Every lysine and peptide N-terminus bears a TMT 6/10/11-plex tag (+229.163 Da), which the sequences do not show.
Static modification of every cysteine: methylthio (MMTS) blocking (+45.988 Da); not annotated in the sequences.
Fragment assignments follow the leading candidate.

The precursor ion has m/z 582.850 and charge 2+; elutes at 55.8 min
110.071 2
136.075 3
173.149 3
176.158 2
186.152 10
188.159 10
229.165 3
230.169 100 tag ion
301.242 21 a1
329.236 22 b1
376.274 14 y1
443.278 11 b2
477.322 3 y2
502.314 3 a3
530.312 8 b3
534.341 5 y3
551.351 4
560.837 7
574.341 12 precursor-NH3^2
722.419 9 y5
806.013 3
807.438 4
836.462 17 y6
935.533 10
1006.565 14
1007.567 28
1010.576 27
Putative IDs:
- VNSTGTK	0.99
Modified residues: only the fixed ones | Calculated mass: 1163.6916 Da | Intensity explained: 63% | Backbone bonds with an ion: 6 of 6 | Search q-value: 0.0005 | From protein: Sterol-4-alpha-carboxylate 3-dehydrogenase, decarboxylating (Nsdhl, Q5PPL3)

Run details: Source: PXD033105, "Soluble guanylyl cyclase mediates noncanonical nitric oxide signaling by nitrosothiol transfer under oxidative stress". Species listed for the study: Mus musculus and Rattus norvegicus. The protease here was trypsin. Measured on Q Exactive HF.